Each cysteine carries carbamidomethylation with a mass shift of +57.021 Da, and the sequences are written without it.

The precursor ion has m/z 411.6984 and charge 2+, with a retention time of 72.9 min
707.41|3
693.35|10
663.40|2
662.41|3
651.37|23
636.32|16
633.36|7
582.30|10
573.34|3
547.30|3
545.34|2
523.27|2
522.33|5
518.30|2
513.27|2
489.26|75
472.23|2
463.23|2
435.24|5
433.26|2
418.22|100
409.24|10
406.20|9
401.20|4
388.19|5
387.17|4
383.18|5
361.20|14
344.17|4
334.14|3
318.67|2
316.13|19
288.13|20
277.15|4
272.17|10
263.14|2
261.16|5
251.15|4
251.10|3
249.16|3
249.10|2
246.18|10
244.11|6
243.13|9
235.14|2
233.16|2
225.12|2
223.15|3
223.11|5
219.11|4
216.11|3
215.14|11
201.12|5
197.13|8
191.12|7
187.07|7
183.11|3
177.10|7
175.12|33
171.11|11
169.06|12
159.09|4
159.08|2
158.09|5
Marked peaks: {"y1 +R": 175.12, "y2 +W": 361.20, "y3 +G": 418.22, "y4 +A": 489.26, "y5 +F": 636.32, "y5++": 318.67, "y6 +G": 693.35, "b2 +EG": 187.07, "b3 +F": 334.14, "y1-NH3": 158.09, "y2-NH3": 344.17, "y3-NH3": 401.20, "y4-NH3": 472.23, "b2-H2O": 169.06, "b3-H2O": 316.13, "b4-H2O": 387.17, "a2": 159.08, "int FA-CO": 191.12, "int GW-CO": 216.11, "int FA": 219.11, "int GW": 244.11, "W immonium": 159.09}
Leading candidate: EGFAGWR
Chance of being right: 99%
Elemental formula: C38H51N11O10 | Calculated mass: 821.3820 Da | Error: +0.3 ppm | Bond coverage: 6 of 6 | Source protein: Metallophosphoesterase TT1561-like domain-containing protein (aq_1956, O67769) | Location: 125-131 | Taxon: Aquifex aeolicus | Peptide ends: one end was not made by the enzyme

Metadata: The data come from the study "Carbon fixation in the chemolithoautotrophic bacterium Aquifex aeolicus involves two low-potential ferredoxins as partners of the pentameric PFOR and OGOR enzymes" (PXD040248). The sample was taken from Aquifex aeolicus. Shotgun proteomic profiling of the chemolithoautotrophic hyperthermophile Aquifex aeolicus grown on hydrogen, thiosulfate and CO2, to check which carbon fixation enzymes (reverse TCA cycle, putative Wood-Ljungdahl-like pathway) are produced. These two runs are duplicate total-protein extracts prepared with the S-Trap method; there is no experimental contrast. Recorded for this sample: strain: VF5; material: cells; medium: SME mineral medium with thiosulfate under H2/CO2; time: late exponential phase; extract: total protein extract (5% SDS), S-Trap digestion. Proteolytic enzyme: trypsin. Spectra were acquired by HCD fragmentation; the instrument was Q Exactive.